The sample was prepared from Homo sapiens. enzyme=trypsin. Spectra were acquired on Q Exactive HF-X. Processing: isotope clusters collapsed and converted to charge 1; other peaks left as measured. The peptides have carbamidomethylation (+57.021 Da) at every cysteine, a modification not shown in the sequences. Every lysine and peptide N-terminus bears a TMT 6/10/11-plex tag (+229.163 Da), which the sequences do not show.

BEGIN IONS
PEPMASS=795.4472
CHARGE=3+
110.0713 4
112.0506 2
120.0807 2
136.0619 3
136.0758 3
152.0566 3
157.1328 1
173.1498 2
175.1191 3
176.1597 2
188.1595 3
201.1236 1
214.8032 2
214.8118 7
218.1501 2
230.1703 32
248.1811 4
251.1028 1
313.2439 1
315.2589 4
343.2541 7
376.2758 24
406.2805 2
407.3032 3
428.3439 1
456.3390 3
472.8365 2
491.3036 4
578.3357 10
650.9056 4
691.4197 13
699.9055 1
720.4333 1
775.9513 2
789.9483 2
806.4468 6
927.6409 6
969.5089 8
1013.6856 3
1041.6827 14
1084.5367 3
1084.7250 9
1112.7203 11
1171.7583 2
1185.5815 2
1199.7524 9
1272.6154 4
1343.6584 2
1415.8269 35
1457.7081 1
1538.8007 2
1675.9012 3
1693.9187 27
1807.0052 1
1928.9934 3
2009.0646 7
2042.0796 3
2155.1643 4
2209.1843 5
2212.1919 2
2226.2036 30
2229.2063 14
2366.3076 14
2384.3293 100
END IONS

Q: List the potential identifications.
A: LIKNNASTDYDLSDK
Confidence: 99%

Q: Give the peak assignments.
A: {"Y immonium": 136.0758, "LS internal": 201.1236, "tag ion": 230.1703, "a(1)": 315.2589, "b(1)": 343.2541, "y(1)": 376.2758, "b(3)(2+)": 407.3032, "a(2)": 428.3439, "b(2)": 456.3390, "y(2)": 491.3036, "y(3)": 578.3357, "b(8)(2+)": 650.9056, "y(4)": 691.4197, "b(9)-17(2+)": 699.9055, "b(10)(2+)": 789.9483, "y(5)": 806.4468, "b(4)": 927.6409, "y(6)": 969.5089, "a(5)": 1013.6856, "b(5)": 1041.6827, "y(7)": 1084.5367, "a(6)": 1084.7250, "b(6)": 1112.7203, "a(7)": 1171.7583, "y(8)": 1185.5815, "b(7)": 1199.7524, "y(9)": 1272.6154, "y(10)": 1343.6584, "b(9)": 1415.8269, "y(11)": 1457.7081, "b(11)-18": 1675.9012, "b(11)": 1693.9187, "b(12)": 1807.0052, "y(13)": 1928.9934, "b(14)": 2009.0646, "y(14)": 2042.0796, "precursor": 2384.3293}

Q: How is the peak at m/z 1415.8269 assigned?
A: mz=1415.8269; ion=b(9); description=the first 9 residues (LIKNNASTD), charge 1+

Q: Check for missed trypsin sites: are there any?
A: 1 left uncut: after K3.